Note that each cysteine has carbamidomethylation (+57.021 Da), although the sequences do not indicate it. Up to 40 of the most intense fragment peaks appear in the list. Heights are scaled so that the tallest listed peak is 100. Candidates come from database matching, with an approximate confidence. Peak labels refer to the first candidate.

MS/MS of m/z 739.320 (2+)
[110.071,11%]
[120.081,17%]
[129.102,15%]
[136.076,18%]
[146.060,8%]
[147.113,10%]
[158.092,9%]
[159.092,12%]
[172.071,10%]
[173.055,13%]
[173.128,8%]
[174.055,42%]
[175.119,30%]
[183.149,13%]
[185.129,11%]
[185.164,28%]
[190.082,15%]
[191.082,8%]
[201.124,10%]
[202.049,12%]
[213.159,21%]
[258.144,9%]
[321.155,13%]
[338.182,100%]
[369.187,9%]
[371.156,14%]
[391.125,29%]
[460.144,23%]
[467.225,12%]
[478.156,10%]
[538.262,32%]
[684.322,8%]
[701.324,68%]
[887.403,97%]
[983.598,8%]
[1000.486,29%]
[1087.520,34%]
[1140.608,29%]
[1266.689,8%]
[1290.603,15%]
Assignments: Y immonium (136.076), y1-NH3 (158.092), W immonium (159.092), b2 (173.055), int. SL-CO (173.128), y1 (175.119), int. SL (201.124), y2-NH3 (321.155), y2 (338.182), b3 (391.125), b4-H2O (460.144), y3 (467.225), b4 (478.156), y4 (538.262), y5 (701.324), y6 (887.403), y7 (1000.486), y8 (1087.520)
First choice: DGW(diox)SLWYAEYR, probability 90%
Formula: C69H88N16O21 | Calculated mass: 1476.6310 Da | Intensity explained: 63% | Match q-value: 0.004 | Protein's organism: Mus musculus | Neutral mass: 1476.625 Da | Stretches of unproven order: D1-G2

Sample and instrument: Taxonomy: Mus musculus. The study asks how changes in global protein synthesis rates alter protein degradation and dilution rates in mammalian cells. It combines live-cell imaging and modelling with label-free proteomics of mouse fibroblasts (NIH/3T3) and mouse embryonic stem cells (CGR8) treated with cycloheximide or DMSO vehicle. Proteolysis was carried out with trypsin. Fragmentation by HCD; spectra measured on Orbitrap Exploris 480.